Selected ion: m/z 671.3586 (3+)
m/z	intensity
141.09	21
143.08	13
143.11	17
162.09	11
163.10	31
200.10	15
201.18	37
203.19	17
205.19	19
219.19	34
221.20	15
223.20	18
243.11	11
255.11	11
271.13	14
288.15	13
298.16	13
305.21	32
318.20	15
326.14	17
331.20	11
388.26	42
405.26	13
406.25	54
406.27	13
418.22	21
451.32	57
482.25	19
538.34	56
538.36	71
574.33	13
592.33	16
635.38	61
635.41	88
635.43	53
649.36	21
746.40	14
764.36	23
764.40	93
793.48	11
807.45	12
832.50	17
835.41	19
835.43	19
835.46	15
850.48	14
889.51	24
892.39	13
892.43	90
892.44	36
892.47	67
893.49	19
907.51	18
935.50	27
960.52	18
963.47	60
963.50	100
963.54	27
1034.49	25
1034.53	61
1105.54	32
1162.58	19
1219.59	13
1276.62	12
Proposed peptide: [+304.2054]-TWGDAGAAAGGGTPSK[+304.2054]
Confidence: almost certain, 99%
Runners-up: none close
Modifications: an iTRAQ 8-plex tag on the N-terminus and an iTRAQ 8-plex tag on K16 | Mass error: -2.2 ppm | Intensity explained: 43% | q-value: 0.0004 | Protein: Cyclic nucleotide-binding domain-containing protein (PRKAR2B, A0ABI7XAI9) | Measured neutral mass: 2011.054 Da | Order not fixed by the main ion series: W2-G3
Peak assignments: internal-AA (143.08), internal-AGA (200.10), y3 2+ (318.20), b1 (406.25), y1 (451.32), y2 (538.36), b2-H2O (574.33), y3 (635.41), b3 (649.36), b4 (764.40), y5 (793.48), y6-H2O (832.50), b5 (835.43), y6 (850.48), y7-H2O (889.51), b6 (892.44), y7 (907.51), b7 (963.50), b8 (1034.53), b9 (1105.54), b10 (1162.58), b11 (1219.59), b12 (1276.62)

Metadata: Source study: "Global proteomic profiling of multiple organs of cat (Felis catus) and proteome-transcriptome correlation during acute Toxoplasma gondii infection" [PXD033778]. Taxonomy: Felis catus. Conditions of this sample: time: 7 days post-infection. Digest: trypsin. Acquisition instrument: TripleTOF 5600.